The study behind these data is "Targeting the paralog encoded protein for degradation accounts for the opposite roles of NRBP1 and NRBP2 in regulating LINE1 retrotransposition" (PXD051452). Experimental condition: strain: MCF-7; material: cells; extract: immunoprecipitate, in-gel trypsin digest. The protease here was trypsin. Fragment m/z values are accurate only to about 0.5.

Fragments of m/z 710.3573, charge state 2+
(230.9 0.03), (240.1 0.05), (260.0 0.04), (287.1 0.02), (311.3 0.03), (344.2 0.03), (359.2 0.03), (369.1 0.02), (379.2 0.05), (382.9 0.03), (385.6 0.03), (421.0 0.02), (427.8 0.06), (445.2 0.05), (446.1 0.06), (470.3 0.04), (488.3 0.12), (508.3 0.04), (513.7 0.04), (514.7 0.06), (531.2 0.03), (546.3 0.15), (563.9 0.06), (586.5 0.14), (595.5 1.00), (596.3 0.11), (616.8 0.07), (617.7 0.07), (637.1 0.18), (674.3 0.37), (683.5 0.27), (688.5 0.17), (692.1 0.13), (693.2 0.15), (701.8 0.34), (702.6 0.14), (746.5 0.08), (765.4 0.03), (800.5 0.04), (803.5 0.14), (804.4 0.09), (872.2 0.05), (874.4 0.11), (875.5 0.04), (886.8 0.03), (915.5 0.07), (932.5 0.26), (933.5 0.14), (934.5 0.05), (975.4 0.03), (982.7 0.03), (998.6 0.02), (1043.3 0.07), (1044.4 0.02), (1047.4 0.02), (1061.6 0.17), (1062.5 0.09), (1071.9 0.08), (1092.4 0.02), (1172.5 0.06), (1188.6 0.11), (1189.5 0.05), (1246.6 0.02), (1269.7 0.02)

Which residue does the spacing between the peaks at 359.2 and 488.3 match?
The separation is 129.1, consistent with glutamate (E) at residue mass 129.0.

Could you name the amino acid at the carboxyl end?
Arginine (R).

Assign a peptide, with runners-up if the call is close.
TEKEEEKTNVGR (secure)

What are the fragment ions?
359.2 b3, 445.2 y4, 470.3 b4-H2O, 488.3 b4, 546.3 y5, 586.5 y10-H2O^2 or b10-NH3^2, 595.5 y10^2, 674.3 y6, 701.8 precursor-H2O^2, 746.5 b6, 803.5 y7, 804.4 y7 iso1, 874.4 b7, 875.5 b7 iso1, 915.5 y8-NH3, 932.5 y8, 933.5 y8 iso1, 975.4 b8, 1061.6 y9, 1062.5 y9 iso1, 1188.6 b10, 1189.5 b10 iso1

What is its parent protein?
Remodeling and spacing factor 1 (RSF1, Q96T23), residues 762 to 773.

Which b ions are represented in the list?
b3, b4, b6, b7, b8 and b10.

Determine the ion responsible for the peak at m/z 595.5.
Ion y10^2 is the peak at m/z 595.5: the last 10 residues (KEEEKTNVGR), charge 2+.